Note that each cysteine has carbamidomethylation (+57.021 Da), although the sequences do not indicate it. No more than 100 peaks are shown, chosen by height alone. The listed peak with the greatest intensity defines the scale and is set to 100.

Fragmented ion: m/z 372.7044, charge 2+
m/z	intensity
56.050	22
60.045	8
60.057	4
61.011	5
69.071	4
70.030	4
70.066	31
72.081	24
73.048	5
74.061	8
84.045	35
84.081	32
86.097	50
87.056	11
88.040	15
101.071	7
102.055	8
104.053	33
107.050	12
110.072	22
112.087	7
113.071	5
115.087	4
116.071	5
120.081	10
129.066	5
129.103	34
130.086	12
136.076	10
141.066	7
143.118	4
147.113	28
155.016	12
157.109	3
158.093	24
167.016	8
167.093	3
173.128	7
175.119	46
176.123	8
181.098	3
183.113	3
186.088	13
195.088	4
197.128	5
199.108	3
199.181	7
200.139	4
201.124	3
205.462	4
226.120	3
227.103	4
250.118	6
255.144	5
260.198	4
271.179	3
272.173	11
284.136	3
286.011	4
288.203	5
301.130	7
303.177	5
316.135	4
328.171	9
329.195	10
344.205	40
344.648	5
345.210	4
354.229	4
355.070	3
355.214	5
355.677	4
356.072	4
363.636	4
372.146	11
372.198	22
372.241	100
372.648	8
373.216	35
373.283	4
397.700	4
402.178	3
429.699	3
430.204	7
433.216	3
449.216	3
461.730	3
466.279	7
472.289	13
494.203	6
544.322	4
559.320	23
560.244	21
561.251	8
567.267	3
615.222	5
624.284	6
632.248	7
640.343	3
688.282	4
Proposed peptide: NASSIPR
ID confidence: good
Mods: none
Chemical formula: C30H53N11O11
Calculated mass: 743.3926 Da
Error: +2.2 ppm
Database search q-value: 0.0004
Precursor neutral mass: 743.394 Da
Assigned peaks:
86.097	immonium L/I
175.119	y1
70.066	immonium P
158.093	a2
559.320	y5
186.088	b2
472.289	y4
272.173	y2
87.056	a1
60.045	immonium S
176.123	y1 13C
112.087	immonium R-NH3
255.144	y2-NH3
157.109	y1-H2O

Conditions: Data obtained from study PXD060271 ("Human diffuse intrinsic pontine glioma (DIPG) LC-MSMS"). Species sampled: Homo sapiens. The peptides come from proteins digested with trypsin. The fragmentation method was HCD, and the measurements were made on Q Exactive HF.